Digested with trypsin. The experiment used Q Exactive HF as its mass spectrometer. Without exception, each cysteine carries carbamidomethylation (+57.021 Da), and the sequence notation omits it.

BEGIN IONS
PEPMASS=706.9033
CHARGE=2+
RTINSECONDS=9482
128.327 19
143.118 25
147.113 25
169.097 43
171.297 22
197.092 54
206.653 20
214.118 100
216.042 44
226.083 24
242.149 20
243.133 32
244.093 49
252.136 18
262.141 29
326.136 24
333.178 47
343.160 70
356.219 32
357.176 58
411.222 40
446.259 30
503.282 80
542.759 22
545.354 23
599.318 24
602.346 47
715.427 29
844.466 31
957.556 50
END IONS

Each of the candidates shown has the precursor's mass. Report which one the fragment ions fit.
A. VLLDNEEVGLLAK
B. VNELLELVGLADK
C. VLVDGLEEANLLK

(B)
Matched b and y ion counts: 1 for A, 11 for B and 1 for C.

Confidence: confident, 99%
Fragment assignments: {"147.113": "y(1)", "262.141": "y(2)", "333.178": "y(3)", "446.259": "y(4)", "503.282": "y(5)", "602.346": "y(6)", "715.427": "y(7)", "844.466": "y(8)", "957.556": "y(9)", "214.118": "b(2)", "343.160": "b(3)", "197.092": "b(2)-17", "326.136": "b(3)-17", "226.083": "int(NE-18)", "242.149": "int(GLA)", "243.133": "int(EL)", "244.093": "int(NE)", "356.219": "int(ELL)", "357.176": "int(NEL)"}